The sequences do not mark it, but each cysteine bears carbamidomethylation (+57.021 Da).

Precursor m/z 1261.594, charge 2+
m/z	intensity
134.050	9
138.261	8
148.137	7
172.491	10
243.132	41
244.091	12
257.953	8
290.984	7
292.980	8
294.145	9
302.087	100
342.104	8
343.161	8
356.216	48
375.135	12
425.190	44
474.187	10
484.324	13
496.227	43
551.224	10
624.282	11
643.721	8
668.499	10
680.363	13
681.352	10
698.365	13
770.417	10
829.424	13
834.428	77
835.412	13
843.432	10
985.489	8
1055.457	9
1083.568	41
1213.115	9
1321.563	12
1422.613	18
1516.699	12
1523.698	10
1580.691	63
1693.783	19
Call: ELLVNEMLGTTDENEPLQAMM(ox)K
Confidence: 90%
Other contenders: ELLVNEMLGTTDENEPLQAM(ox)MK, 10%
The site of the modification is ambiguous.
Elemental formula: C105H176N26O39S3
Neutral mass: 2521.173 Da
Explained peaks (top candidate):
mz,ion
834.428,y7
1580.691,y14
356.216,b3
425.190,y3
496.227,y4
243.132,b2
1693.783,y15
1422.613,y12
680.363,b6-H2O
829.424,b7
698.365,b6
1516.699,y14-CH4SO
375.135,int(NEM)
1321.563,y11
244.091,int(NE)
624.282,y5
1523.698,y13
770.417,y7-CH4SO
681.352,b6-NH3
294.145,y2
343.161,int(VNE)

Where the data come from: Derived from Arabidopsis thaliana. The proteins were cleaved with trypsin. Fragment spectra were generated by HCD and measured on Q Exactive HF.